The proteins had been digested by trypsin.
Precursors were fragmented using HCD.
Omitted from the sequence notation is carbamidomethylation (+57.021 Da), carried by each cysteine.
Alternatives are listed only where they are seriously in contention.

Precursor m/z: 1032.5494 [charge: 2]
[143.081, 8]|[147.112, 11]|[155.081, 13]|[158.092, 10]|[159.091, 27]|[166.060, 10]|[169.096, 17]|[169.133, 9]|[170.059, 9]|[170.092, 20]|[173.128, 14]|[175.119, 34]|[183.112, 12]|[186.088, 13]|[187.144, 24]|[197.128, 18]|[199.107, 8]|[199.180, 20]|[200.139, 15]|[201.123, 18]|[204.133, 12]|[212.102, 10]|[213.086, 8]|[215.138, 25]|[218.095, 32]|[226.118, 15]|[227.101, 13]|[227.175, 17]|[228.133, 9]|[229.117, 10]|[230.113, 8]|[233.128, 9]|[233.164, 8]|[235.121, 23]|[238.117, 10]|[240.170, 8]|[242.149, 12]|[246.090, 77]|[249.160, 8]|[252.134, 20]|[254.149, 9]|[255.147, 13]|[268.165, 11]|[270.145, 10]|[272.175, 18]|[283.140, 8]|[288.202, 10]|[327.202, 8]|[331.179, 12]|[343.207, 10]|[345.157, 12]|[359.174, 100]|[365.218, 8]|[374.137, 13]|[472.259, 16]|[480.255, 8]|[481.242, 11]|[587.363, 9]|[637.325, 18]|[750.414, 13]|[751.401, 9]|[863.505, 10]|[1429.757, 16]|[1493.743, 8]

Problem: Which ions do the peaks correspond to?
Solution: 147.112: y1, 204.133: y2, 481.242: y4, 637.325: y6, 750.414: y7, 863.505: y8, 1493.743: y14, 246.090: b2, 359.174: b3, 472.259: b4, 1429.757: y14-CH4SO, 218.095: a2, 331.179: a3, 374.137: internal PEM[Oxidation]

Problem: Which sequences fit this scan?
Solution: NMIIVPEM[Oxidation]IGSIIGVYNGK, 99%

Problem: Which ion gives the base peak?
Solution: m/z 359.174 is labelled b3, which refers to the first 3 residues (NMI), charge 1+.